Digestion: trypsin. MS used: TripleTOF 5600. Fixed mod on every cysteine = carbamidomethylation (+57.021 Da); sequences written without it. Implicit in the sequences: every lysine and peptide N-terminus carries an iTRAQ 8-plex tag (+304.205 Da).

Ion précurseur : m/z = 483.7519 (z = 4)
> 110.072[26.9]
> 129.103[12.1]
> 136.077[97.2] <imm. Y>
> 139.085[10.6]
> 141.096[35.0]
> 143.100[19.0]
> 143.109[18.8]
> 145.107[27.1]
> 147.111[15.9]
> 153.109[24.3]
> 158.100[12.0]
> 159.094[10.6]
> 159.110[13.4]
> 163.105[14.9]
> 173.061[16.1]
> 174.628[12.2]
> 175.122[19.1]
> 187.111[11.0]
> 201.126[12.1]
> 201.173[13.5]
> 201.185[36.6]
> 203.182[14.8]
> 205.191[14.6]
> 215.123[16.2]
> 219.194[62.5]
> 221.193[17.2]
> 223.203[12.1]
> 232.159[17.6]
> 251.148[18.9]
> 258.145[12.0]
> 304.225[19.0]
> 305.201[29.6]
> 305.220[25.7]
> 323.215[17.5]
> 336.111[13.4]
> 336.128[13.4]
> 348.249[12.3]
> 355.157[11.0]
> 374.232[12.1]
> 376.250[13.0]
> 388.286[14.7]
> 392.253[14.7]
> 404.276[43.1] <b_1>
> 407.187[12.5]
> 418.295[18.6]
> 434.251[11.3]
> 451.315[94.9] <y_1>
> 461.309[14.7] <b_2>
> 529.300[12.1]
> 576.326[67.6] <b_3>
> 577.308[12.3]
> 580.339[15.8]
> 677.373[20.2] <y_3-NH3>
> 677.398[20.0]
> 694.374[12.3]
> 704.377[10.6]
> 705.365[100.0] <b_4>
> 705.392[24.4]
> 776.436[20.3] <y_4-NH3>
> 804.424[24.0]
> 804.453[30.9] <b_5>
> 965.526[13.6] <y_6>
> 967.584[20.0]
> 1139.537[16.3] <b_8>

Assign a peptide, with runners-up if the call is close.
VGDEVYGDVNEK
P(correct): 0.99
Competing matches: none

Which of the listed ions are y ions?
y1 and y6.

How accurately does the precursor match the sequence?
The calculated m/z comes out at 483.7597, for an error of -16.2 ppm.

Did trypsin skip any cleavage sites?
Count: 0.

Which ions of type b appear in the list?
b1, b2, b3, b4, b5 and b8.